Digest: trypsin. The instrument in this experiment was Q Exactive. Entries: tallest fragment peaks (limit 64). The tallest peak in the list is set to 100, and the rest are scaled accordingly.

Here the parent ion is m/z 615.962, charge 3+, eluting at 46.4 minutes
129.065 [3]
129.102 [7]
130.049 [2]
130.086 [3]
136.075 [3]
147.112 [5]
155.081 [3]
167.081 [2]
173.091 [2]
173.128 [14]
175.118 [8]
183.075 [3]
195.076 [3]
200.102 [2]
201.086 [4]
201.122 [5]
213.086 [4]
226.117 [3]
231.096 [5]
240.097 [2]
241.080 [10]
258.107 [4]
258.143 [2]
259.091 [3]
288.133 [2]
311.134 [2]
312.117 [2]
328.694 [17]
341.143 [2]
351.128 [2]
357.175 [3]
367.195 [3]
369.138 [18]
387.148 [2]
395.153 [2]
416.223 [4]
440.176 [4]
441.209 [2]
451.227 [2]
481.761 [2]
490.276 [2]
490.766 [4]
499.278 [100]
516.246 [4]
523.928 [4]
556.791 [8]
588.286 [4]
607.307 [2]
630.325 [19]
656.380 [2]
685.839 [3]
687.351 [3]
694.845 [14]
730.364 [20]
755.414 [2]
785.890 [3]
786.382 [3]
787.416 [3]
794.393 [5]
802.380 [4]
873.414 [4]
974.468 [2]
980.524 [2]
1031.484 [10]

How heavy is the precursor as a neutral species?
Taking the proton mass 1.00728 off the m/z and then multiplying by 3 gives 1844.864 Da.

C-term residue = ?
It is arginine (R).

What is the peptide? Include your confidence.
EEQAEFDPQTVRPGSR [99%]

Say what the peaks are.
int PG = 155.081 | int AE-CO = 173.091 | int TV-CO = 173.128 | y1 = 175.118 | int AE-H2O = 183.075 | y4-NH3^2+ = 200.102 | int AE = 201.086 | int TV = 201.122 | int DP = 213.086 | int PQ = 226.117 | a2 = 231.096 | int EQ-H2O = 240.097 | b2-H2O = 241.080 | int EQ = 258.107 | b2 = 259.091 | int DPQ = 341.143 | b3-H2O = 369.138 | b3 = 387.148 | y4 = 416.223 | b4-H2O = 440.176 | y9-H2O^2+ = 490.276 | y9-NH3^2+ = 490.766 | y9^2+ = 499.278 | y10^2+ = 556.791 | y11^2+ = 630.325 | y12-H2O^2+ = 685.839 | y12^2+ = 694.845 | y13^2+ = 730.364 | y7-NH3 = 755.414 | y14^2+ = 794.393 | y9-NH3 = 980.524

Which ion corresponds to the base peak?
m/z 499.278 represents y9^2+, namely the last 9 residues (PQTVRPGSR), charge 2+.

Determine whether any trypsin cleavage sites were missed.
Zero missed sites.